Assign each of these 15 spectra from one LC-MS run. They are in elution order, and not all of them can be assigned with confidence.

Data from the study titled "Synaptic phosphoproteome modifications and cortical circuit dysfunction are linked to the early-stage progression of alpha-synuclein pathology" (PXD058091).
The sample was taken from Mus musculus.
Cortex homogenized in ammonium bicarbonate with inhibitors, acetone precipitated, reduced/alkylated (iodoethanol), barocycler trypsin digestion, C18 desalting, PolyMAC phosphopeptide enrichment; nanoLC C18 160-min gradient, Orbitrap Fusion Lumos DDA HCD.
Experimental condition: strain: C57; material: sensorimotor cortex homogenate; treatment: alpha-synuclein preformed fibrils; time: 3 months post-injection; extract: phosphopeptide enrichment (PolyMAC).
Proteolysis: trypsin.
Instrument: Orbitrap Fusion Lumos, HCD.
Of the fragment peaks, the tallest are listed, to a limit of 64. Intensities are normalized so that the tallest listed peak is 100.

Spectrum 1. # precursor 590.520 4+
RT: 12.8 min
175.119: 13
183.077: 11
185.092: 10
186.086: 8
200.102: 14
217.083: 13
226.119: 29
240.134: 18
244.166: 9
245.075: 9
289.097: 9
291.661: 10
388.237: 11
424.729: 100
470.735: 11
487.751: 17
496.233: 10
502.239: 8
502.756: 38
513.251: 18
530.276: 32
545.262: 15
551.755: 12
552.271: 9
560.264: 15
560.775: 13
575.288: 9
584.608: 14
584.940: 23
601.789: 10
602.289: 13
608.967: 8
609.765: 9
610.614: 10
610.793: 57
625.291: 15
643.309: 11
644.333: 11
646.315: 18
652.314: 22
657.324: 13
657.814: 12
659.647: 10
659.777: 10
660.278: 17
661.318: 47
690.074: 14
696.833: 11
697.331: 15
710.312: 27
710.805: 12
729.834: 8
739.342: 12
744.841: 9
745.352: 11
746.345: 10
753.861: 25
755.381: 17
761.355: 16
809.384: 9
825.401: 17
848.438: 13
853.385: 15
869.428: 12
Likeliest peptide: KLC(cam)QPQNATTDSS(ph)PPREHGR (prob. 0.70) or KLC(cam)QPQNATTDS(ph)SPPREHGR (prob. 0.20)
The doubt is over which residue is modified.
Observed mass: 2358.051 Da
Marked peaks (top candidate):
175.119 y1
186.086 NA internal
217.083 TD internal
226.119 QP internal
289.097 C(cam)Q internal
424.729 y7(2+)
470.735 b8(2+)
502.756 y9-H3PO4(2+)
513.251 b4-NH3
530.276 b4
560.264 y10-H3PO4(2+)
610.614 y16(3+)
610.793 y11-H3PO4(2+)
659.777 y11(2+)
660.278 y11(2+) M+1
661.318 y12-H3PO4(2+)
696.833 y13-H3PO4(2+)
697.331 y13-H3PO4(2+) M+1
710.312 y12(2+)
753.861 y14-H3PO4(2+)
755.381 b6
848.438 y7
869.428 b7

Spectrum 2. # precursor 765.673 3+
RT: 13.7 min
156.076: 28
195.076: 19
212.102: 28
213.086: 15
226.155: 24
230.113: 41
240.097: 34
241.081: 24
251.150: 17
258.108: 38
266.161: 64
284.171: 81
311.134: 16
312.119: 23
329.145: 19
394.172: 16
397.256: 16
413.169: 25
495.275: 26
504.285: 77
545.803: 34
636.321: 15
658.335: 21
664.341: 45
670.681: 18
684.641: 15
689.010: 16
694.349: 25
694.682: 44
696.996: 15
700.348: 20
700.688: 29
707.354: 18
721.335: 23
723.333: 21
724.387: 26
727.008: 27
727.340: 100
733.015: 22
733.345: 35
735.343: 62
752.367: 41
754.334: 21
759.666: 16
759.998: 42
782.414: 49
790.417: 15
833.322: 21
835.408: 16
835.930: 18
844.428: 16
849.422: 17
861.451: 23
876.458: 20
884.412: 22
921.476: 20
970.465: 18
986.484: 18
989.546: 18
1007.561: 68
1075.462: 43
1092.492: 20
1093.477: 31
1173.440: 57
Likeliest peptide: QEATPRS(ph)PC(cam)T(ph)PKEQQLHK (prob. 0.85) or QEAT(ph)PRSPC(cam)T(ph)PKEQQLHK (prob. 0.10)
The doubt is over which residue is modified.
PTMs: phosphorylation on S7, carbamidomethylation on C9 and phosphorylation on T10 | Calculated monoisotopic mass: 2293.9916 Da | Observed mass: 2293.997 Da
Marked peaks (top candidate):
226.155 PK internal
230.113 a2
240.097 b2-H2O
241.081 b2-NH3
251.150 LH internal
258.108 b2
266.161 y2-H2O
284.171 y2
311.134 b3-H2O
312.119 b3-NH3
329.145 b3
397.256 y3
413.169 b4-NH3
495.275 y8-H2O(2+)
504.285 y8(2+)
545.803 y9-H3PO4(2+)
723.333 y11(2+)
733.015 p-H3PO4(3+)
733.345 p-H3PO4(3+) M+1
752.367 b7-H3PO4
759.666 p-H2O(3+)
759.998 p-NH3(3+)
782.414 y6
833.322 b7-NH3
849.422 b8-H3PO4
884.412 y14-H3PO4(2+)
970.465 y16-H3PO4(2+)
989.546 y8-H2O
1007.561 y8
1075.462 y17-NH3(2+)

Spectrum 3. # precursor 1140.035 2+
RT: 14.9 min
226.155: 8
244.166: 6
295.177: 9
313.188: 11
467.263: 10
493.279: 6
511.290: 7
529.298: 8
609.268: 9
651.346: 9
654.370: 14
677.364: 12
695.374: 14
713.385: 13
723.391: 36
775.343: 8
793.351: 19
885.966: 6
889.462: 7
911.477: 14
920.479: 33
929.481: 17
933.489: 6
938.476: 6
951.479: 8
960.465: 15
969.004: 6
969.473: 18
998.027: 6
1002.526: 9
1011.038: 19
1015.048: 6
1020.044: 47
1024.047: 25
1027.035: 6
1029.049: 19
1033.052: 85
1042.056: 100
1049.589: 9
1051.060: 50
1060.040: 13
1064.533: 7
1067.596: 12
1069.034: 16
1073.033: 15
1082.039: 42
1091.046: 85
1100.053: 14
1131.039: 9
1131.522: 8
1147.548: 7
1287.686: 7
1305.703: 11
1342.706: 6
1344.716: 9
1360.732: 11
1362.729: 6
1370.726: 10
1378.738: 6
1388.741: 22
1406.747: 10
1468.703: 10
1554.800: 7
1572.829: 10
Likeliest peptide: AQGQIRS(ph)PTKTHTPSPTS(ph)PK (prob. 0.60) or AQGQIRSPTKTHT(ph)PSPTS(ph)PK (prob. 0.20)
The doubt is over which residue is modified.
Observed mass: 2278.055 Da
Marked peaks (top candidate):
226.155 y2-H2O
244.166 y2
313.188 y3-H3PO4
511.290 y5-H3PO4
609.268 y5
654.370 b6
695.374 y7-H3PO4
723.391 b7-H3PO4
775.343 y7-H2O
793.351 y7
885.966 b17-H3PO4(2+)
933.489 y9-H3PO4
969.473 b18-H3PO4(2+)
1049.589 b10-H3PO4
1091.046 p-H3PO4(2+)
1131.039 p-H2O(2+)
1131.522 p-NH3(2+)
1147.548 b10
1287.686 b12-H3PO4
1360.732 y13-H3PO4
1388.741 b13-H3PO4
1468.703 b13-H2O
1572.829 b15-H3PO4

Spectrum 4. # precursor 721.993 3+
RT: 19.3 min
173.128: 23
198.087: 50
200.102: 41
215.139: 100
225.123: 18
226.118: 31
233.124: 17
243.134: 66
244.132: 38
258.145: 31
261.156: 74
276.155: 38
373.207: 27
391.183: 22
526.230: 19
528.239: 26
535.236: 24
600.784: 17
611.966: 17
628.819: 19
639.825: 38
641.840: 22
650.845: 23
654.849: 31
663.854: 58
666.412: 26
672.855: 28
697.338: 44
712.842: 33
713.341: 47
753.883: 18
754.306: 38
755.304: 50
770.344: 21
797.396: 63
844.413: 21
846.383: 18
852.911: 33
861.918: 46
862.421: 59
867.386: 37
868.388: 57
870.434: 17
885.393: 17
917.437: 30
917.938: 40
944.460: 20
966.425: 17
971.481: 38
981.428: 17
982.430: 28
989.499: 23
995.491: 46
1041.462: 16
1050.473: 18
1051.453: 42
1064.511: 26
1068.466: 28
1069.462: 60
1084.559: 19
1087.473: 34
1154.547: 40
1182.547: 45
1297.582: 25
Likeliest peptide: GSAQESLDTIS(ph)PKNQHDEK (prob. 0.95)
PTMs: phosphorylation on S11 | Calculated monoisotopic mass: 2162.9481 Da | Observed mass: 2162.957 Da
Marked peaks:
198.087 b3-H2O
258.145 y2-H2O
276.155 y2
391.183 y3
528.239 y4
639.825 y11-H3PO4(2+)
697.338 y12-H3PO4(2+)
753.883 y13-H3PO4(2+)
770.344 y6
797.396 y14-H3PO4(2+)
846.383 y14(2+)
861.918 y15-H3PO4(2+)
862.421 y15-H3PO4(2+) M+1
966.425 y16-NH3(2+)
995.491 y8
1064.511 y9-H3PO4

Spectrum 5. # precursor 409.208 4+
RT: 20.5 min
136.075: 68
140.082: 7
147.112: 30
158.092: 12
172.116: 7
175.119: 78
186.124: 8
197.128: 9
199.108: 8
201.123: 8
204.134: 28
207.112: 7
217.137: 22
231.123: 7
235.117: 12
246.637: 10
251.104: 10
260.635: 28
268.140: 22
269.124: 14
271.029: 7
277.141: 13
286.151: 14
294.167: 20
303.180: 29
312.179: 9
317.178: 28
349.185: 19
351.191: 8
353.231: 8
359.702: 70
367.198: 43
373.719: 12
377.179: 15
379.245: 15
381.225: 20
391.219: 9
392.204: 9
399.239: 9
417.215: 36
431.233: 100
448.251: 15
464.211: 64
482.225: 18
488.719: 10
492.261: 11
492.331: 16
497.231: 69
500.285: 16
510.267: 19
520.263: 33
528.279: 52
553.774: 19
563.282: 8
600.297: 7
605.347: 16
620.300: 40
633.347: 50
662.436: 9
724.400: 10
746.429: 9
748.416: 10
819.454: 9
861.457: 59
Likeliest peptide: ERLELC(cam)DNRVSSR (prob. 0.99)
PTMs: carbamidomethylation on C6 | Calculated monoisotopic mass: 1632.8002 Da | Observed mass: 1632.803 Da
Marked peaks:
158.092 y1-NH3
175.119 y1
268.140 b2-H2O
269.124 b2-NH3
286.151 b2
294.167 y5-NH3(2+)
312.179 b5-H2O(2+)
349.185 y3
351.191 y6-NH3(2+)
359.702 y6(2+)
381.225 b3-H2O
399.239 b3
417.215 y7(2+)
448.251 y4
488.719 y8-NH3(2+)
497.231 y8(2+)
500.285 a4
510.267 b4-H2O
528.279 b4
553.774 y9(2+)
Looks chimeric with: HRPELIDYGK, charge 3, m/z 409.89; its peaks: y1 147.112, y2 204.134, y3 367.198, b3 391.219, y4 482.225, b4 520.263, b5 633.347, b6 746.429, b7 861.457

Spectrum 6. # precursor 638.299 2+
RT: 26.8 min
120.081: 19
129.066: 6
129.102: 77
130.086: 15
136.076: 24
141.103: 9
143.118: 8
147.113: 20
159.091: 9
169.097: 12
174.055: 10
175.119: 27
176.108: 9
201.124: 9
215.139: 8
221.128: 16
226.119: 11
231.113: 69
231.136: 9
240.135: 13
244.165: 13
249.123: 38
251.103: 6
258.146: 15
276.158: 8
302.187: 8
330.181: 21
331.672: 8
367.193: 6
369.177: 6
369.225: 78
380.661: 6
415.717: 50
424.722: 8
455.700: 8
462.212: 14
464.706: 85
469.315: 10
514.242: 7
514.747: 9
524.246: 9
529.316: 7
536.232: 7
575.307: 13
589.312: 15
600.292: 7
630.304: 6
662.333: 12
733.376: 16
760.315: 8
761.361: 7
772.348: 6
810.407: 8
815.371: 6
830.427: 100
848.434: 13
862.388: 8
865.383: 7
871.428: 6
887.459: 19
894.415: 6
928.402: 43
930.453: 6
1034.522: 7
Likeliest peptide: FTVPASHS(ph)PPR (prob. 0.95)
PTMs: phosphorylation on S8 | Calculated monoisotopic mass: 1274.5809 Da | Observed mass: 1274.583 Da
Marked peaks:
120.081 imm(F)
141.103 PA-CO internal
169.097 PA internal
175.119 y1
201.124 TV internal
221.128 a2
231.113 b2-H2O
249.123 b2
330.181 b3-H2O
331.672 y6-H3PO4(2+)
367.193 y7-H3PO4(2+)
369.225 y3
380.661 y6(2+)
415.717 y8-H3PO4(2+)
455.700 y8-H2O(2+)
464.706 y8(2+)
514.242 y9(2+)
514.747 y9(2+) M+1
575.307 y5-H3PO4
589.312 p-H3PO4(2+)
662.333 y6-H3PO4
733.376 y7-H3PO4
760.315 y6
830.427 y8-H3PO4
928.402 y8

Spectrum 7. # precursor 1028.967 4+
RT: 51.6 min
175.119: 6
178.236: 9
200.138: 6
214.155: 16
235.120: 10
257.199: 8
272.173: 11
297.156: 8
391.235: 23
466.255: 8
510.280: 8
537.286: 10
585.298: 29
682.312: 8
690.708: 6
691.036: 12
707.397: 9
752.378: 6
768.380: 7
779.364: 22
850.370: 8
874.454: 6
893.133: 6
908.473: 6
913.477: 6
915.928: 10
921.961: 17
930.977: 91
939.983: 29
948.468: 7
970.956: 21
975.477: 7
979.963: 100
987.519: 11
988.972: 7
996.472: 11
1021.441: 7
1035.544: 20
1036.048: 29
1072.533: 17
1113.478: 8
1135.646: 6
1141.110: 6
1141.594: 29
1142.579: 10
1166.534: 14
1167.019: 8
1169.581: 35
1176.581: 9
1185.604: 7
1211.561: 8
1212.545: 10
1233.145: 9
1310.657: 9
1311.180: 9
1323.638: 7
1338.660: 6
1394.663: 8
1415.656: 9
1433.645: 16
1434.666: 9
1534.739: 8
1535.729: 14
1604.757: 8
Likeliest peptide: QIAQSKEDDDVIVNKPHVS(ph)DEEEEEPPFYHHPFK (prob. 0.55)
Observed mass: 4111.839 Da
Marked peaks:
214.155 a2
391.235 y3
510.280 y4-H2O
585.298 y9(2+)
682.312 PFYHH internal
768.380 b7-NH3
779.364 PPFYHH internal
975.477 y7
1072.533 y8
1113.478 b10-NH3
1166.534 y19-H3PO4(2+)
1169.581 y9
1211.561 b11-H2O
1212.545 b11-NH3
1433.645 y23-H2O(2+)

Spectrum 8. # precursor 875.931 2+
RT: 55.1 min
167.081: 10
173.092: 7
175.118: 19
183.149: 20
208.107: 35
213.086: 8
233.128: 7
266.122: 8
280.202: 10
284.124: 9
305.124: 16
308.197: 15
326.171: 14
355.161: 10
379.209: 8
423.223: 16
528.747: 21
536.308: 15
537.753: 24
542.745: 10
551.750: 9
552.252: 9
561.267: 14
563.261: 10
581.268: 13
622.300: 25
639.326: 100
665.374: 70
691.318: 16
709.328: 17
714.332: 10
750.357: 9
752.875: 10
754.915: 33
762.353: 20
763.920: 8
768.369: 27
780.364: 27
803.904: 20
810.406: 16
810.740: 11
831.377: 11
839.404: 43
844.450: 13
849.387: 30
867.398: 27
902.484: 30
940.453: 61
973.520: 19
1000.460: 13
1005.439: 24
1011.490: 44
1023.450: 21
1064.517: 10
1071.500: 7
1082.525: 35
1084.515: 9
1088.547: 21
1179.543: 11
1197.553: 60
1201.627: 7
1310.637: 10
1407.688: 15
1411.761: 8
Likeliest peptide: GSPPLLDAPAS(ph)PPQAPR (prob. 0.99)
PTMs: phosphorylation on S11 | Calculated monoisotopic mass: 1749.8451 Da | Observed mass: 1749.847 Da
Marked peaks:
175.118 y1
665.374 y6
754.915 y15-H3PO4(2+)
803.904 y15(2+)
902.484 y9-H3PO4
973.520 y10-H3PO4
1000.460 y9
1071.500 y10
1088.547 y11-H3PO4
1201.627 y12-H3PO4
1411.761 y14-H3PO4

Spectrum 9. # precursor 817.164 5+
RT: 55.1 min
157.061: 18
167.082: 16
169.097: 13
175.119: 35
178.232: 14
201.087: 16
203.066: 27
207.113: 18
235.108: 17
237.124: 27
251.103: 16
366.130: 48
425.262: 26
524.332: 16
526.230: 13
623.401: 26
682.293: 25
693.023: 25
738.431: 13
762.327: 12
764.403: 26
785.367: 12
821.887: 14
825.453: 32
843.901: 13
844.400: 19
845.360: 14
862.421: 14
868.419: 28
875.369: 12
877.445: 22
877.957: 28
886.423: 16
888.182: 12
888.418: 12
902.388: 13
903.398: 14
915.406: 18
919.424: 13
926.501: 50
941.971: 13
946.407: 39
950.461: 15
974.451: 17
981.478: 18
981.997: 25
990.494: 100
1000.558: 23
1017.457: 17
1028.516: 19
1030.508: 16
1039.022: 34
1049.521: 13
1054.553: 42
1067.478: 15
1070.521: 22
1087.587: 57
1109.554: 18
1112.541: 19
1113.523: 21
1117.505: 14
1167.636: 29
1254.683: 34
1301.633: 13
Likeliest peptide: SDYATYSNSNHAAPSSNAS(ph)PPEGFASHSLQTSDVVIHR (prob. 0.45) or SDYATYSNSNHAAPS(ph)SNASPPEGFASHSLQTSDVVIHR (prob. 0.15) or SDYATYSNSNHAAPSS(ph)NASPPEGFASHSLQTSDVVIHR (prob. 0.10) or SDYATYS(ph)NSNHAAPSSNASPPEGFASHSLQTSDVVIHR (prob. 0.05)
The doubt is over which residue is modified.
Observed mass: 4080.784 Da
Marked peaks (top candidate):
169.097 AP internal
175.119 y1
203.066 b2
207.113 YA-CO internal
235.108 YA internal
251.103 YS internal
366.130 b3
425.262 y3
524.332 y4
623.401 y5
693.023 y19(3+)
738.431 y6
825.453 y7
875.369 b17-H2O(2+)
877.445 y16(2+)
926.501 y8
941.971 y17(2+)
981.478 y18-H2O(2+)
981.997 y18-NH3(2+)
990.494 y18(2+)
1030.508 y19-NH3(2+)
1039.022 y19(2+)
1054.553 y9
1113.523 y20-H2O(2+)
1167.636 y10
1254.683 y11
1301.633 y25-H3PO4(2+)

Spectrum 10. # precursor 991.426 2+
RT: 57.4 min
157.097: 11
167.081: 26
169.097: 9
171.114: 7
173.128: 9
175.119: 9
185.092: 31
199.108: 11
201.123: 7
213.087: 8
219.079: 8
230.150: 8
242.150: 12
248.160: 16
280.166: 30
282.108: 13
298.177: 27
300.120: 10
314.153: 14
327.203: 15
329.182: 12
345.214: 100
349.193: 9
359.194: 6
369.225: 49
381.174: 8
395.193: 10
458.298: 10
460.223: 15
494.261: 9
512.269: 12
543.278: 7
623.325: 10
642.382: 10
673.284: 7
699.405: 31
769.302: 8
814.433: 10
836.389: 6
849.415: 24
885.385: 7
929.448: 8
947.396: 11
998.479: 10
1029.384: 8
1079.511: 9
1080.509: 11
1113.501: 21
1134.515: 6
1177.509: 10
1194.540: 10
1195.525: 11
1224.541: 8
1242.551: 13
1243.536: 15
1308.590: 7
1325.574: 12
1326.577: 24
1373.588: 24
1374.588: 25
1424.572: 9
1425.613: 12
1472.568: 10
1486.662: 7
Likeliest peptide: MSLQVMDTEPEGQS(ph)PPR (prob. 0.99)
PTMs: phosphorylation on S14 | Calculated monoisotopic mass: 1980.8322 Da | Observed mass: 1980.837 Da
Marked peaks:
175.119 y1
219.079 b2
314.153 b3-H2O
329.182 SLQ internal
369.225 y3
460.223 b4
623.325 y6-H3PO4
849.415 y8-H3PO4
947.396 y8
1079.511 y10-H3PO4
1080.509 y10-H3PO4 M+1
1194.540 y11-H3PO4
1243.536 b11-H2O
1325.574 y12-H3PO4

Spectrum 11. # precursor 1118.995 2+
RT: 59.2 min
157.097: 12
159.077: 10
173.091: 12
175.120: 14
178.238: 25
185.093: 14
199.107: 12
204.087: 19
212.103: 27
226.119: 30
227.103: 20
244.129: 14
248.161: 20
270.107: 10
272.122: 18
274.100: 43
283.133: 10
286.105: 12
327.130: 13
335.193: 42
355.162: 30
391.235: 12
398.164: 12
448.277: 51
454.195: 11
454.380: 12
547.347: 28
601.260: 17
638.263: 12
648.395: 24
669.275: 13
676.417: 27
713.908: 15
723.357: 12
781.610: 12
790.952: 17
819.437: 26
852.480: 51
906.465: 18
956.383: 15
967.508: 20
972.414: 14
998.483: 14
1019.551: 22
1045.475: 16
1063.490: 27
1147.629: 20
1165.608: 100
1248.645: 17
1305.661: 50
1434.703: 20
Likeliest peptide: AASADSTTEGT(ph)PTDGFTVLSTK (prob. 0.98)
PTMs: phosphorylation on T11 | Calculated monoisotopic mass: 2235.9784 Da | Observed mass: 2235.975 Da
Marked peaks:
159.077 AS internal
199.107 PT internal
212.103 b3-H2O
248.161 y2
335.193 y3
398.164 b5-H2O
448.277 y4
547.347 y5
648.395 y6
852.480 y8
967.508 y9
1165.608 y11
1248.645 y12-H3PO4
1305.661 y13-H3PO4
1434.703 y14-H3PO4

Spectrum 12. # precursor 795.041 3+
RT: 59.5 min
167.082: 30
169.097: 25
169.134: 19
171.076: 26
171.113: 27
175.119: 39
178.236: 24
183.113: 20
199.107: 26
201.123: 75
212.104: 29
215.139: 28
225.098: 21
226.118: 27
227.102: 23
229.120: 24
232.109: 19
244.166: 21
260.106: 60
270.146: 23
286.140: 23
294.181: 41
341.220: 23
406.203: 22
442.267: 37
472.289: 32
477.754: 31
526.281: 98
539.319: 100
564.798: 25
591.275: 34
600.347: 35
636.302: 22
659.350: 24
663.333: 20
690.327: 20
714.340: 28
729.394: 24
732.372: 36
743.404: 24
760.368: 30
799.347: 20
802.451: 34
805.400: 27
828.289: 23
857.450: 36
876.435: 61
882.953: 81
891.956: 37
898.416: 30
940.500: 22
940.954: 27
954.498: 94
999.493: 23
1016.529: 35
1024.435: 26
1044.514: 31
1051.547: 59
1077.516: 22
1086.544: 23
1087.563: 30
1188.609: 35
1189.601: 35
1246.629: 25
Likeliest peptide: VC(cam)VGSPPGPGLGSS(ph)PPGAEGAPSLR (prob. 0.55) or VC(cam)VGSPPGPGLGS(ph)SPPGAEGAPSLR (prob. 0.20) or VC(cam)VGS(ph)PPGPGLGSSPPGAEGAPSLR (prob. 0.15)
The doubt is over which residue is modified.
Observed mass: 2382.101 Da
Marked peaks (top candidate):
175.119 y1
212.104 GPG internal
226.118 PGA internal
232.109 a2
260.106 b2
472.289 y4
477.754 y10(2+)
526.281 y11(2+)
600.347 y6
729.394 y7
857.450 y9
891.956 y20-H3PO4(2+)
940.954 y20(2+)
954.498 y10
1051.547 y11

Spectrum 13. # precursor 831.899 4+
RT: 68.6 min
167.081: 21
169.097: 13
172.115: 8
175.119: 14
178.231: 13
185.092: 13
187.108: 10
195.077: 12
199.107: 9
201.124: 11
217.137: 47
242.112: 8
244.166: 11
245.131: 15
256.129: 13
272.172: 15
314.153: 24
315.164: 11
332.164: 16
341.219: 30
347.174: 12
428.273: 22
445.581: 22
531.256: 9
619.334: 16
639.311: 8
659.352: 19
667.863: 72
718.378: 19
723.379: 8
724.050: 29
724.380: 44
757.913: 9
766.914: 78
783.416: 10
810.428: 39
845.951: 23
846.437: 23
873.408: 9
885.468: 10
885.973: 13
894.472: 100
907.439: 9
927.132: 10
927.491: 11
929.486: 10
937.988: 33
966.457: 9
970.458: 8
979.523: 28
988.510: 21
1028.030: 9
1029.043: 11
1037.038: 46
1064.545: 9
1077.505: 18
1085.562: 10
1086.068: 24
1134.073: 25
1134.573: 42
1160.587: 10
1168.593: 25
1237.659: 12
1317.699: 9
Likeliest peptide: MLSVQC(cam)ATPS(ph)PPTSPASPTPPVNPLSSDRPR (prob. 0.85) or MLSVQC(cam)AT(ph)PSPPTSPASPTPPVNPLSSDRPR (prob. 0.15)
The doubt is over which residue is modified.
PTMs: carbamidomethylation on C6 and phosphorylation on S10 | Calculated monoisotopic mass: 3323.5680 Da | Observed mass: 3323.567 Da
Marked peaks (top candidate):
167.081 SP-H2O internal
169.097 PA internal
175.119 y1
185.092 SP internal
187.108 SV internal
199.107 TP internal
201.124 LS internal
217.137 a2
245.131 b2
256.129 SPA internal
272.172 y2
314.153 b3-H2O
315.164 SVQ internal
332.164 b3
428.273 y3
445.581 y12(3+)
619.334 y11(2+)
659.352 y19(3+)
667.863 y12(2+)
718.378 y13(2+)
724.050 y21(3+)
724.380 y21(3+) M+1
757.913 y14-H2O(2+)
766.914 y14(2+)
810.428 y15(2+)
845.951 y16(2+)
873.408 b8-H2O
885.468 y17-H2O(2+)
885.973 y17-NH3(2+)
894.472 y17(2+)
927.491 y8
929.486 y18-NH3(2+)
937.988 y18(2+)
970.458 b9-H2O
979.523 y19-H2O(2+)
988.510 y19(2+)
1028.030 y20-H2O(2+)
1037.038 y20(2+)
1085.562 y21(2+)
1086.068 y21(2+) M+1
1168.593 y23-H3PO4(2+)
1237.659 y11
1317.699 y12-NH3

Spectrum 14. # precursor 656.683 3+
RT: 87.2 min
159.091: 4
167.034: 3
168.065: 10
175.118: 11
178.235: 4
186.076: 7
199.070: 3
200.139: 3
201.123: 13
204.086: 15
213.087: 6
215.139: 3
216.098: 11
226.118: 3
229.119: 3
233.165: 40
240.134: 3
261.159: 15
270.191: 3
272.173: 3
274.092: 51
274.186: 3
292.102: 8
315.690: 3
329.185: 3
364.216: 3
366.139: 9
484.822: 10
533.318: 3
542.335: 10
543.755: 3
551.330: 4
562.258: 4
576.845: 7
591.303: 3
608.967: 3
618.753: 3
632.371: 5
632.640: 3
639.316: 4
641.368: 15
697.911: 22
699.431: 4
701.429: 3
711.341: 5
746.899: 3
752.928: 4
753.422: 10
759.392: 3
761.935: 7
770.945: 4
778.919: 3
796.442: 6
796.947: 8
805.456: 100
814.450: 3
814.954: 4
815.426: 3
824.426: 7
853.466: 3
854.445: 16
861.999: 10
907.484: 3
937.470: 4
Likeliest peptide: FLSQIES(ph)DRLALLQVR (prob. 0.99)
PTMs: phosphorylation on S7 | Calculated monoisotopic mass: 1967.0241 Da | Observed mass: 1967.027 Da
Marked peaks:
175.118 y1
201.123 LS internal
216.098 SQ internal
233.165 a2
261.159 b2
270.191 RL internal
274.186 y2
329.185 LSQ internal
484.822 y8(2+)
542.335 y9(2+)
576.845 y10-H3PO4(2+)
641.368 y11-H3PO4(2+)
697.911 y12-H3PO4(2+)
746.899 y12(2+)
761.935 y13-H3PO4(2+)
805.456 y14-H3PO4(2+)
854.445 y14(2+)
861.999 y15-H3PO4(2+)

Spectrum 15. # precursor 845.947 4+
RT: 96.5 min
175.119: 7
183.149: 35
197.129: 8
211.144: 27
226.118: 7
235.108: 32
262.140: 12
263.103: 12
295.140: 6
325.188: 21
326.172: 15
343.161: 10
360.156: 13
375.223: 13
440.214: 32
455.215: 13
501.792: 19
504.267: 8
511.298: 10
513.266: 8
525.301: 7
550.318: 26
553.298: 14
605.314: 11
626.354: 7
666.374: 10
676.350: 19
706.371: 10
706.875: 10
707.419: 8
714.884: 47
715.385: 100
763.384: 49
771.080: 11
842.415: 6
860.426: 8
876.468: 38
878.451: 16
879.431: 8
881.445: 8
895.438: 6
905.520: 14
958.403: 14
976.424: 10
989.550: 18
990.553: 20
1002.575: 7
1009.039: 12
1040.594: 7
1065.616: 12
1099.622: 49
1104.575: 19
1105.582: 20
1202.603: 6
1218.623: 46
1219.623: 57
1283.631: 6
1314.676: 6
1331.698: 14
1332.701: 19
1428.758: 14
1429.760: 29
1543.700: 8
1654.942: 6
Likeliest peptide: HGLS(ph)SVDSLPLDELPSTVQLLPPPTPVPAPAR (prob. 0.45) or HGLSS(ph)VDSLPLDELPSTVQLLPPPTPVPAPAR (prob. 0.40)
The doubt is over which residue is modified.
Observed mass: 3379.759 Da
Marked peaks (top candidate):
175.119 y1
501.792 y10(2+)
511.298 y5
550.318 y11(2+)
707.419 y7
905.520 y9
958.403 b9-H2O
976.424 b9
1002.575 y10
1040.594 y20(2+)
1099.622 y11
1543.700 b14